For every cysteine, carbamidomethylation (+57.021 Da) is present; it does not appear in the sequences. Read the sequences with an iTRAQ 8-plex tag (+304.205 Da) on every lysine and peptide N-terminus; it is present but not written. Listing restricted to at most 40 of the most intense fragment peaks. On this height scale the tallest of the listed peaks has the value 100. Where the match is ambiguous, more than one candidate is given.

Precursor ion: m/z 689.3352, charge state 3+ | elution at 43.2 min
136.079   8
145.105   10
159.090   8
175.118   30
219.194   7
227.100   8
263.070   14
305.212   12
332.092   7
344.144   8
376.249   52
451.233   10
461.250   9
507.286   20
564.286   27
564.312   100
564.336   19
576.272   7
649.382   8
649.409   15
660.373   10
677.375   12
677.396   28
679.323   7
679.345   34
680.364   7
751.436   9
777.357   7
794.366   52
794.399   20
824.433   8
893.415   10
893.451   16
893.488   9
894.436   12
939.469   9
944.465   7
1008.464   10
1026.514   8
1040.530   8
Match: QSSSYEAWYFLQPR, probability 60%
Neutral mass: 2064.984 Da
Peaks accounted for:
175.12 → y1
660.37 → y5
159.09 → imm(W)
305.21 → cleaved tag

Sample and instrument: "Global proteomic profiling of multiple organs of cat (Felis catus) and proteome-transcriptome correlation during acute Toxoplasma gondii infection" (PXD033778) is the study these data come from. The sample was obtained from Felis catus. The sample: time: 7 days post-infection. The enzyme used for digestion was trypsin. Acquired on TripleTOF 5600.